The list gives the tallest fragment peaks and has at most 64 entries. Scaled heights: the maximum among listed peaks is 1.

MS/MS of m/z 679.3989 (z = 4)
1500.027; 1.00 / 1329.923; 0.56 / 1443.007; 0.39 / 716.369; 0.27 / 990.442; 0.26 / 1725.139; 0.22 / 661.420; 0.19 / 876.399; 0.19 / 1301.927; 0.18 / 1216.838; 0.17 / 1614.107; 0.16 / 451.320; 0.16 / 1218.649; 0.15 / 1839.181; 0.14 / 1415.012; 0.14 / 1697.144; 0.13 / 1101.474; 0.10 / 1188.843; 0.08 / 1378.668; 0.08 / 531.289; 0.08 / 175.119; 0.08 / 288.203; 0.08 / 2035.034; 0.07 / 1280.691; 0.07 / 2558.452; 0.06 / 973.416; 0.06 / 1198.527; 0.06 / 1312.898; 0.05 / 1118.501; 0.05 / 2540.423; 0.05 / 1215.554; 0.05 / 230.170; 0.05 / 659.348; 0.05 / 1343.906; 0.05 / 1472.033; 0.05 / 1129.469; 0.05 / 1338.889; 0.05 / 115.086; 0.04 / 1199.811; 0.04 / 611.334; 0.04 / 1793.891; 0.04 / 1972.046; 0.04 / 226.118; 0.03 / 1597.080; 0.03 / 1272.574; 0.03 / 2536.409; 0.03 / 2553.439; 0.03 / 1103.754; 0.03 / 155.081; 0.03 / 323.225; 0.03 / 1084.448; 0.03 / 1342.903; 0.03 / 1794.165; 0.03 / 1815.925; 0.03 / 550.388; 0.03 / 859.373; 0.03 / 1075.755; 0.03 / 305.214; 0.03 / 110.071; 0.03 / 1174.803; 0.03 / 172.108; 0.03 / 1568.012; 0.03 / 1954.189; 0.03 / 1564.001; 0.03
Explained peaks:
  175.12 y1
  288.20 y2
  531.29 y4
  659.35 y5
  716.37 y6
  876.40 y7
  990.44 y8
  1118.50 y9
  1215.55 y10
  1272.57 y11
  1103.75 b4
  1216.84 b5
  1329.92 b6
  1443.01 b7
  1500.03 b8
  1597.08 b9
  1725.14 b10
  1839.18 b11
  859.37 y7-NH3
  973.42 y8-NH3
  1101.47 y9-NH3
  1198.53 y10-NH3
  1199.81 b5-NH3
  1312.90 b6-NH3
  1075.76 a4
  1188.84 a5
  1301.93 a6
  1415.01 a7
  1472.03 a8
  1697.14 a10
  155.08 int(GP)
  226.12 int(PQ)
  305.21 whole tag
Top candidate: [TMTpro]-K[TMTpro]RPIILIGPQNC[Carbamidomethyl]GQNELR
Estimated probability: 0.99
PTMs: a TMTpro tag on the N-terminus, a TMTpro tag on K1 and carbamidomethylation on C12 | Error: -0.2 ppm | Matched intensity: 73% | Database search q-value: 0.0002 | Protein's organism: Rattus norvegicus | Measured neutral mass: 2713.566 Da

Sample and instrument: The biological source of the sample is Rattus norvegicus. Experimental condition: material: hippocampus; time: young adult (8 weeks old at start); tmt mix: ethanol gavage and water gavage rats; fraction: 21. The proteins underwent trypsin digestion. Measurements were performed with Q Exactive HF as the instrument.